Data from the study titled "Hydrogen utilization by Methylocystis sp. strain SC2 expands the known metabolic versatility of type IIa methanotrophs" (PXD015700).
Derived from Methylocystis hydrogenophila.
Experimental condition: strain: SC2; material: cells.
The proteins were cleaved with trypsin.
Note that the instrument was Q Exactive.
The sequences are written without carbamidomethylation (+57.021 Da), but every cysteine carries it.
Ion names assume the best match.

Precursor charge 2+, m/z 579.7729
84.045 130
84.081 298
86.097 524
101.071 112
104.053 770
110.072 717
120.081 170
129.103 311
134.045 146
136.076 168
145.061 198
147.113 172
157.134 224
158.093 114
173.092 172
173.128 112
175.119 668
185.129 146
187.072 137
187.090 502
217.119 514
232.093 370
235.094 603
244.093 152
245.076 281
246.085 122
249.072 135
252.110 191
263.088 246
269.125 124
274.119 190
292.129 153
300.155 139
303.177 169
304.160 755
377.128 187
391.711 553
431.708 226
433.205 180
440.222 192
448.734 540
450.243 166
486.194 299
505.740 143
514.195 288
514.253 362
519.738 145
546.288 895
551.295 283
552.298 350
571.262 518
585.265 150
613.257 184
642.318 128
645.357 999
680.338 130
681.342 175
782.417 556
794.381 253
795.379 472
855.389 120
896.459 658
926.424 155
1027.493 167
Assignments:
- 175.119: y1+ +R
- 304.160: y2+ +E
- 433.205: y3+ +E
- 546.288: y4+ +L
- 645.357: y5+ +V
- 782.417: y6+ +H
- 391.711: y6++
- 896.459: y7+ +N
- 448.734: y7++
- 1027.493: y8+ +M
- 514.253: y8++
- 263.088: b2+ +MM
- 377.128: b3+ +N
- 514.195: b4+ +H
- 613.257: b5+ +V
- 855.389: b7+ +LE
- 158.093: y1-NH3+
- 440.222: y7-NH3++
- 505.740: y8-NH3++
- 245.076: b2-H2O+
- 235.094: a2+
- 486.194: a4+
- 585.265: a5+
- 571.262: precursor-NH3++
- 252.110: internal-NH
- 84.045: immonium E-H2O
- 86.097: immonium L/I
- 104.053: immonium M
- 110.072: immonium H
First choice: MMNHVLEER 0.99
PTMs: none; Chemical formula: C47H79N15O15S2; Calculated mass: 1157.5321 Da; Backbone bonds with an ion: 8 of 8; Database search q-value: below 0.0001; Precursor neutral mass: 1157.531 Da